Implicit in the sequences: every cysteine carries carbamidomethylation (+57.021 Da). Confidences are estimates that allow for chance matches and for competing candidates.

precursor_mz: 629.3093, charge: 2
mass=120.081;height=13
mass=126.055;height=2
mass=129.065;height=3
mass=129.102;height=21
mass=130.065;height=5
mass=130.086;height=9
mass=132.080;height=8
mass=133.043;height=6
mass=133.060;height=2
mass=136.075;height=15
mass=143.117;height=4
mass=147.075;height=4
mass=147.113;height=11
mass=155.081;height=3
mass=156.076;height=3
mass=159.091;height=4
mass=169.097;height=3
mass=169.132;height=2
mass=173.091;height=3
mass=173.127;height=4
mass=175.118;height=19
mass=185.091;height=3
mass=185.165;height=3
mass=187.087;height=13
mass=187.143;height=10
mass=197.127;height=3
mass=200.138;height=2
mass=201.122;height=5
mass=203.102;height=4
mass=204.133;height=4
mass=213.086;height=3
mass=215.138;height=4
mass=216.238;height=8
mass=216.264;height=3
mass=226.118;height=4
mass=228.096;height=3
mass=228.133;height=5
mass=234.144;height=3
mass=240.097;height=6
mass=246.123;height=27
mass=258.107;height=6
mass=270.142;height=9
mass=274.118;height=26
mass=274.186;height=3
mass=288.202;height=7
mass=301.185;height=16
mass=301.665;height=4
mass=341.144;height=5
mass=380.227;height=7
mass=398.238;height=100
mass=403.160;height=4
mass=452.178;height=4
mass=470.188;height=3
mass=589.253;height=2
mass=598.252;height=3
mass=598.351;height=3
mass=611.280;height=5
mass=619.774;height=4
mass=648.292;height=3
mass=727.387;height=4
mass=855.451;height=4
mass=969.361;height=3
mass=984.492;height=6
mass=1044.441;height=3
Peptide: SWEQETVPPGK
How sure: high
Alternative assignments: none found
Formula: C56H84N14O19 | Calculated mass: 1256.6037 Da | Error: +0.3 ppm | Explained intensity: 56% | Bond coverage: 8 of 10 | Protein: Protein-glutamine gamma-glutamyltransferase 4 (Tgm4, Q8BZH1) | Precursor neutral mass: 1256.604 Da | Order not fixed by the main ion series: S1-W2, T6-V7
Peak annotations: 129.102 y1-18, 130.086 y1-17, 147.113 y1, 155.081 internal PG, 159.091 imm. W, 169.132 internal VP-28, 173.127 internal TV-28, 197.127 internal VP, 201.122 internal TV, 204.133 y2, 240.097 internal EQ-18, 246.123 a2, 258.107 internal EQ, 274.118 b2, 301.185 y3, 380.227 y4-18, 398.238 y4, 403.160 b3, 598.351 y6, 727.387 y7, 855.451 y8, 984.492 y9

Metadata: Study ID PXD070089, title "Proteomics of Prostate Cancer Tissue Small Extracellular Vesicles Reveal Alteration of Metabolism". The sample was prepared from Mus musculus. sEVs isolated by ultracentrifugation with an iodixanol cushion; urea lysis, reduction and alkylation, acetone precipitation, trypsin digestion, C18 desalting; label-free LC-MS/MS on a Q Exactive HF. Sample conditions: material: prostate tissue small extracellular vesicles; extract: ultracentrifugation with iodixanol density cushion. Enzyme used for proteolysis: trypsin. The fragmentation method was HCD, and the measurements were made on Q Exactive HF.